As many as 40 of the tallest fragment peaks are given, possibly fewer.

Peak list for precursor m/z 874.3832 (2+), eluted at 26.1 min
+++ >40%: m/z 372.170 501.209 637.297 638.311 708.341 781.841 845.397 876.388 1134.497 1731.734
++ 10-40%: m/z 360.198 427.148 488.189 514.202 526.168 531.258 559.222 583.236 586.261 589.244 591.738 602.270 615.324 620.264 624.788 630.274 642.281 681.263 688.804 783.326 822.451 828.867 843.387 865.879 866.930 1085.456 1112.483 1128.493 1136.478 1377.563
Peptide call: GQWEIC(+57.02)EHANYQGR (prob. 99%)
Mods: carbamidomethylation on C6; Monoisotopic mass: 1746.7533 Da; Precursor error: -0.8 ppm; Bonds covered: 7 of 13; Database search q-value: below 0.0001; Species: Caulobacter vibrioides; Neutral mass: 1746.752 Da
What each peak is:
360.198	y3
637.297	y5
708.341	y6
845.397	y7
688.804	y11²⁺
781.841	y12²⁺
372.170	b3
501.209	b4
559.222	y9-NH3²⁺
865.879	precursor-NH3²⁺
589.244	internal WEIC(+57.02)

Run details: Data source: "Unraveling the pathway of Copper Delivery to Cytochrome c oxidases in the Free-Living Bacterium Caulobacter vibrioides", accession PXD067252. The sample was obtained from Caulobacter vibrioides NA1000. Conditions of this sample: strain: NA1000; material: whole cells. Digestion: trypsin. What were the spectra measured on? timsTOF Pro.